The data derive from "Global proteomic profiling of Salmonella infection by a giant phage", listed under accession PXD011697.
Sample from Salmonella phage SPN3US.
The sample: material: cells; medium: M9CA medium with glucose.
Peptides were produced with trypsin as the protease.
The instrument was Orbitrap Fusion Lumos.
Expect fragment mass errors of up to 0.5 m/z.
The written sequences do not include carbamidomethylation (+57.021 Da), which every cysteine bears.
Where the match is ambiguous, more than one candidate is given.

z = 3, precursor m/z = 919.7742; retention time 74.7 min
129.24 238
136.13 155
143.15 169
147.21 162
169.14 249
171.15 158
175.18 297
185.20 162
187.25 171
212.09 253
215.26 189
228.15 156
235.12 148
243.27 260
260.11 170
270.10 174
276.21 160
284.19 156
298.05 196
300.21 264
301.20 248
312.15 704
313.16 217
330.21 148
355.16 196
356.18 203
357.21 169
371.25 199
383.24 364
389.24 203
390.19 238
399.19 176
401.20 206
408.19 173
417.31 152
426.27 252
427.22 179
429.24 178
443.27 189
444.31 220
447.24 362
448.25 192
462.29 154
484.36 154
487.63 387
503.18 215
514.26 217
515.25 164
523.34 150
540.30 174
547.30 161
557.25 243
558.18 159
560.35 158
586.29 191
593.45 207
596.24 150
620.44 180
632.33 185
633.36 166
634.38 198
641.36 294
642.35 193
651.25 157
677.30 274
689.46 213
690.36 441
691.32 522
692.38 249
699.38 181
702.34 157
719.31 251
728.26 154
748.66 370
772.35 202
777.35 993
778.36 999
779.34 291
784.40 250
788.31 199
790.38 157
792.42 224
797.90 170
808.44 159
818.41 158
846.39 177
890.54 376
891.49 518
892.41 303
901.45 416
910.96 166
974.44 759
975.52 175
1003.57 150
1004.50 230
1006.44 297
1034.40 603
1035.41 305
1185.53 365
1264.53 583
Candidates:
#1 YAEELADVDLAAPVDPNPSAEETAAAK (prob. 99%)
PTMs: none
Monoisotopic mass: 2756.3028 Da
Bonds covered: 13 of 26
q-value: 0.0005
From protein: Uncharacterized protein (SPN3US_0109, G5DEK2)
Protein's organism: Salmonella phage
Residues the ladder does not order: Y1-A2, E3-A6, L10-A11, P13-V14, P16-N17, P18-S19, E21-A26
Fragment assignments: y1 (147.21); b2 (235.12); y5-H2O (443.27); y12^2 (593.45); y13^2 (651.25); b6 (677.30); y7-NH3 (702.34); y7 (719.31); y15^2 (748.66); y8-H2O (772.35); y16^2 (784.40); y8 (790.38); b7 (792.42); b8 (891.49); y10 (974.44); y10 M+1 (975.52); b9 (1006.44); y12 (1185.53)